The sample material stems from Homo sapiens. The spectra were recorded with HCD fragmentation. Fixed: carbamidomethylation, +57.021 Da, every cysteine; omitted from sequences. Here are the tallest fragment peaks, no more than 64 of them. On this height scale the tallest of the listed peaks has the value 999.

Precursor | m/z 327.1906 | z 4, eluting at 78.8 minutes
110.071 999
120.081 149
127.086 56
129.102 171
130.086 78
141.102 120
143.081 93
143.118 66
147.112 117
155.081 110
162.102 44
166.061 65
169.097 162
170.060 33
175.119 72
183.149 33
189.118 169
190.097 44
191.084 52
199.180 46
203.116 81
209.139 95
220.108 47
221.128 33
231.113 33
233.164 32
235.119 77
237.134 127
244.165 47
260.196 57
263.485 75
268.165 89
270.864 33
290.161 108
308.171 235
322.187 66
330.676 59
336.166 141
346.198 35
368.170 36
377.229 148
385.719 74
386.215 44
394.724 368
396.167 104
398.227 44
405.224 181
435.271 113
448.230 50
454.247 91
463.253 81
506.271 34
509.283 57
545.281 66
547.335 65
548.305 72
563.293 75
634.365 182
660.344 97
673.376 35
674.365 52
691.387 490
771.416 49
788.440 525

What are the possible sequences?
IPAVHPGSFRPK
How sure: 99%
Competing matches: none close

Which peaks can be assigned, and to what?
mz,ion
147.11,y1
244.17,y2
547.34,y4
634.37,y5
691.39,y6
346.20,y6++
788.44,y7
394.72,y7++
263.49,y7+++
463.25,y8++
548.31,y10++
398.23,y11+++
129.10,y1-H2O
130.09,y1-NH3
673.38,y6-H2O
674.37,y6-NH3
771.42,y7-NH3
385.72,y7-H2O++
454.25,y8-H2O++
183.15,a2
127.09,int(PG-CO)
141.10,int(PA-CO)
155.08,int(PG)
169.10,int(PA)
209.14,int(VH-CO)
235.12,int(HP)
237.13,int(VH)
268.17,int(PAV)
308.17,int(AVH)
405.22,int(PAVH)
448.23,int(GSFR)
545.28,int(PGSFR)
110.07,H immonium
120.08,F immonium